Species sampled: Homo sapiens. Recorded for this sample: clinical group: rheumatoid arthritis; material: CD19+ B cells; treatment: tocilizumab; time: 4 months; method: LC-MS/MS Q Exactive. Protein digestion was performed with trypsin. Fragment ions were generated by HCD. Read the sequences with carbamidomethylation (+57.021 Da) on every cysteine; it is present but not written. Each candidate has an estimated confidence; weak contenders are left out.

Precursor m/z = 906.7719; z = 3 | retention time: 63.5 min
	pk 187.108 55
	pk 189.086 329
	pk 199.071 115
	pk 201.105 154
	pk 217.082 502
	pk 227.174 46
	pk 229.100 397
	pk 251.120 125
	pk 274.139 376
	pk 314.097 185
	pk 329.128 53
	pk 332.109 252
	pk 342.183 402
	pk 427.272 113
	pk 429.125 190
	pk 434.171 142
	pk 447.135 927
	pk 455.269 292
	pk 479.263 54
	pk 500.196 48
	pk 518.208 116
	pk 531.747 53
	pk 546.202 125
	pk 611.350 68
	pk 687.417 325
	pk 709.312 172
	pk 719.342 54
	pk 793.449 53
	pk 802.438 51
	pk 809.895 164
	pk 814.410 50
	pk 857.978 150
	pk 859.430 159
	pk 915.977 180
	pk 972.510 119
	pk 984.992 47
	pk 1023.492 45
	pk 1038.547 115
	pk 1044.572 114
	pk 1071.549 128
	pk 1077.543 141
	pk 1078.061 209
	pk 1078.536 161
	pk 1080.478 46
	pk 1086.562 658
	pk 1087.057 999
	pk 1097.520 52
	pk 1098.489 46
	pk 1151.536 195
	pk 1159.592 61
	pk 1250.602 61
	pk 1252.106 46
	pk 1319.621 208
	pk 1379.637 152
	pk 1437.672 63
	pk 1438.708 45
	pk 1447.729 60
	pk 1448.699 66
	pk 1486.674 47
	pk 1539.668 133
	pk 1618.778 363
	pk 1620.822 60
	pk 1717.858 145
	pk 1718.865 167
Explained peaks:
  687.417 y6
  802.438 y7
  1044.572 y9
  1159.592 y10
  1319.621 y11
  1447.729 y12
  1618.778 y14
  809.895 y14++
  1717.858 y15
  859.430 y15++
  915.977 y16++
  972.510 y17++
  1086.562 y19++
  217.082 b2
  332.109 b3
  447.135 b4
  546.202 b5
  1080.478 b19++
  187.108 y2-NH3
  1077.543 y19-H2O++
  1078.061 y19-NH3++
  199.071 b2-H2O
  314.097 b3-H2O
  429.125 b4-H2O
  189.086 a2
  518.208 a5
  201.105 internal-PM-CO
  227.174 internal-IL
  229.100 internal-PM
  342.183 internal-PMI
  455.269 internal-PMIL
  1087.057 y19++ 13C
  1718.865 y15 13C
Match: DTDDVPMILVGNKCDLEDERVVGK as its M+1 isotope
Confidence in the match: 90%
Alternatives: nothing close
Modified residues: only the fixed ones
Molecular formula: C113H189N31O42S2
Monoisotopic mass: 2716.3048 Da
Explained intensity: 74%
Order not shown by the fragments: D1-T2, P6-M7, G11-N12, L16-E17, R20-K24